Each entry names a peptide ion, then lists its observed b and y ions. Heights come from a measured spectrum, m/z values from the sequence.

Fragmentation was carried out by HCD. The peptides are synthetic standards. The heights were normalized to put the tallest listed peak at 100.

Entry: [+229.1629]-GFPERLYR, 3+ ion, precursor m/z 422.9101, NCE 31
	175.119 : 31 y1
	287.192 : 19 b1
	304.187 : 44 y4²⁺
	338.182 : 19 y2
	408.732 : 50 b5²⁺
	434.260 : 100 b2
	451.266 : 38 y3
	465.274 : 12 b6²⁺
	546.806 : 25 b7²⁺
	660.355 : 19 b4

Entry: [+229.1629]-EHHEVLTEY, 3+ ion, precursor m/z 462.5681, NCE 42
	182.081 : 25 y1
	317.169 : 41 b3²⁺
	359.213 : 18 b1
	381.690 : 74 b4²⁺
	431.224 : 14 b5²⁺
	496.272 : 100 b2
	633.331 : 12 b3
	762.373 : 6 b4
	861.442 : 1 b5

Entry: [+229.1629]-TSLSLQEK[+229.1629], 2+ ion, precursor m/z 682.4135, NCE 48
	331.218 : 68 b1
	376.276 : 63 y1
	417.250 : 7 y5²⁺
	418.250 : 100 b2
	505.318 : 27 y2
	531.334 : 55 b3
	618.366 : 80 b4
	633.377 : 18 y3
	731.450 : 12 b5
	746.461 : 9 y4
	833.493 : 10 y5
	859.509 : 9 b6
	946.577 : 2 y6
	988.551 : 3 b7
	1033.609 : 2 y7

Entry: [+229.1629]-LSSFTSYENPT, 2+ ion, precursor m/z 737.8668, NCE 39
	217.118 : 100 y2
	331.161 : 4 y3
	343.254 : 17 b1
	430.286 : 13 b2
	517.318 : 25 b3
	664.387 : 26 b4
	765.434 : 26 b5
	852.466 : 37 b6
	1015.530 : 13 b7
	1144.572 : 19 b8
	1258.615 : 10 b9

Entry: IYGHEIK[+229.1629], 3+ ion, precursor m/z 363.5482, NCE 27
	376.276 : 63 y1
	378.234 : 94 y4²⁺
	406.745 : 51 y5²⁺
	488.277 : 100 y6²⁺
	489.360 : 62 y2
	600.278 : 8 b5
	618.402 : 72 y3

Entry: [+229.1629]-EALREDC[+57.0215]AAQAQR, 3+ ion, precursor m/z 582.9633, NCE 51
	175.119 : 87 y1
	287.159 : 2 y5²⁺
	303.178 : 11 y2
	350.221 : 12 b4²⁺
	359.213 : 73 b1
	374.215 : 18 y3
	414.742 : 5 b5²⁺
	430.250 : 100 b2
	472.256 : 79 b6²⁺
	502.273 : 11 y4
	543.334 : 43 b3
	552.271 : 29 b7²⁺
	573.310 : 21 y5
	587.790 : 14 b8²⁺
	623.308 : 7 b9²⁺
	644.347 : 16 y6
	804.378 : 20 y7
	919.405 : 6 y8
	943.505 : 4 b6
	1048.448 : 6 y9
	1103.535 : 2 b7
	1174.572 : 2 b8
	1245.609 : 1 b9

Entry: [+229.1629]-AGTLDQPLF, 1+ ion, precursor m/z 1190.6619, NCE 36
	279.170 : 2 y2
	301.207 : 12 b1
	358.229 : 9 b2
	376.223 : 2 y3
	459.276 : 26 b3
	572.361 : 12 b4
	687.387 : 100 b5
	815.446 : 26 b6
	912.499 : 4 b7
	1025.583 : 2 b8

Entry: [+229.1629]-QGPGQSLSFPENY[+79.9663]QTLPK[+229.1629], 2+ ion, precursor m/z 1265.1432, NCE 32
	358.229 : 12 b1
	376.276 : 8 y1
	415.250 : 7 b2
	473.328 : 100 y2
	569.324 : 2 b4
	586.413 : 8 y3
	687.460 : 8 y4
	697.383 : 12 b5
	784.415 : 8 b6
	815.519 : 3 y5
	897.499 : 13 b7
	984.531 : 14 b8
	1058.022 : 1 y16²⁺
	1058.548 : 4 y6
	1086.532 : 4 y17²⁺
	1131.600 : 28 b9
	1172.591 : 4 y7
	1357.695 : 4 b11
	1398.687 : 15 y9
	1471.738 : 2 b12
	1545.755 : 3 y10
	1632.787 : 4 y11
	1943.874 : 2 b15